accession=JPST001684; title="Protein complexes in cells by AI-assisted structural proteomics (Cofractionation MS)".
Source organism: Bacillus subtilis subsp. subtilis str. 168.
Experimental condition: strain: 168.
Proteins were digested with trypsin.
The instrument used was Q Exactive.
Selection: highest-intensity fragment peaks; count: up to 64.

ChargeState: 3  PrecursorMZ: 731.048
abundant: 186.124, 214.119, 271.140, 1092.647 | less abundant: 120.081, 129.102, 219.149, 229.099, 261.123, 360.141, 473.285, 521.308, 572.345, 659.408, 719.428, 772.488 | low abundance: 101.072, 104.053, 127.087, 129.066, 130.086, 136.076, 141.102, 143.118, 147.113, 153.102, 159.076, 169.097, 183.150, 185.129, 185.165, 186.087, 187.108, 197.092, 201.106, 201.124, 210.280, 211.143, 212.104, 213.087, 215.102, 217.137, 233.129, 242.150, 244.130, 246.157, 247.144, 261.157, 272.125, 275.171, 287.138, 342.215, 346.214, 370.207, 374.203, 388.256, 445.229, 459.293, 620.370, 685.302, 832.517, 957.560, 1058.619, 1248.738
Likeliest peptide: FVPMMIPDMATGQISIALGAK
Assignment confidence: 90%
Modified residues: none
Chemical formula: C98H163N23O27S3
Bond coverage: 8 of 20
Organism: Bacillus subtilis
Neutral mass: 2190.122 Da
Peptide ends: one end was not made by the enzyme
Peaks accounted for: 147.113 y1, 275.171 y3, 388.256 y4, 459.293 y5, 659.408 y7, 772.488 y8, 1058.619 y11, 247.144 b2, 129.102 y1-H2O, 130.086 y1-NH3, 201.124 y2-NH3, 219.149 a2, 242.150 int ALG, 360.141 int PMM, 685.302 int PMMIPD, 101.072 immonium Q, 104.053 immonium M, 120.081 immonium F